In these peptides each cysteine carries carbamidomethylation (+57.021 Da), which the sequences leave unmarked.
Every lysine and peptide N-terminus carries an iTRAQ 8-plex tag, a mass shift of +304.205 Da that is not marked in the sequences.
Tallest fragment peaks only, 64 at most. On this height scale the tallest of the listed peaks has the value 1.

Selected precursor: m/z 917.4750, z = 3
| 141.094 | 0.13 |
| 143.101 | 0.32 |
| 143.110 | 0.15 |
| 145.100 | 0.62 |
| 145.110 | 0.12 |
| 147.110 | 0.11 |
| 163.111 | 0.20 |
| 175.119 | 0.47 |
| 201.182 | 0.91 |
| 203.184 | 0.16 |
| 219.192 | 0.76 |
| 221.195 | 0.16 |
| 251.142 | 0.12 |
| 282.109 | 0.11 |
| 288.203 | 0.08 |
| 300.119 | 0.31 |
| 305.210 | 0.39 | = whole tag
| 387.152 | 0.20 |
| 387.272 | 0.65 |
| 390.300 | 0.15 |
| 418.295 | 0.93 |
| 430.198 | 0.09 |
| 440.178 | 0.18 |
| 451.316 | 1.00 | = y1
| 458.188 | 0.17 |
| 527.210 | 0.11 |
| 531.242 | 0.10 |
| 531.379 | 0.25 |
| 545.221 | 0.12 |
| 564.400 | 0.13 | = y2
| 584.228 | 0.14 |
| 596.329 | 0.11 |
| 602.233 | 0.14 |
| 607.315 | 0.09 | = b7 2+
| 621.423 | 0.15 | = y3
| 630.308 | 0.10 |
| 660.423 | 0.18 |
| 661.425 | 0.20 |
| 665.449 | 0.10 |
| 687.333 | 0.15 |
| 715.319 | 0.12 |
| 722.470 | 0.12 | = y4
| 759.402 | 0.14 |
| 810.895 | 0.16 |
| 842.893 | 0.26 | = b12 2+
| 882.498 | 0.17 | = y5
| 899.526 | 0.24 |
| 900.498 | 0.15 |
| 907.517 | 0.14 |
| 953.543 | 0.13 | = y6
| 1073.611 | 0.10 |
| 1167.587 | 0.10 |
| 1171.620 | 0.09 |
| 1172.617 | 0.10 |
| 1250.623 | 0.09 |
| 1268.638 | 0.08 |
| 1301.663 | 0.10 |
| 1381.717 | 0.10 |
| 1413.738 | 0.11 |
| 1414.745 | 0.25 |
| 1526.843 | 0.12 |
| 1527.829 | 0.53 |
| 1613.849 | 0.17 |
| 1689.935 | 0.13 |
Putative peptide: RAEM[Oxidation]LYEGPSDDLACTGIK
Assignment confidence: 90%
Mods: oxidation on M4 | Formula: C103[13C]14H192N30[15N]2O39S2 | Mass error: +5.6 ppm | Bond coverage: 8 of 18 | Measured neutral mass: 2749.403 Da | Peptide ends: one end was not made by the enzyme | Residues the ladder does not order: R1-E7, G8-D12

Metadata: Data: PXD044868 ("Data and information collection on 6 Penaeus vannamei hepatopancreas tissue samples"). The sample analysed here came from Penaeus vannamei. Experimental condition: material: hepatopancreas; treatment: white spot syndrome virus infection; time: 12 h post infection. Enzyme: trypsin. Acquired on Q Exactive HF.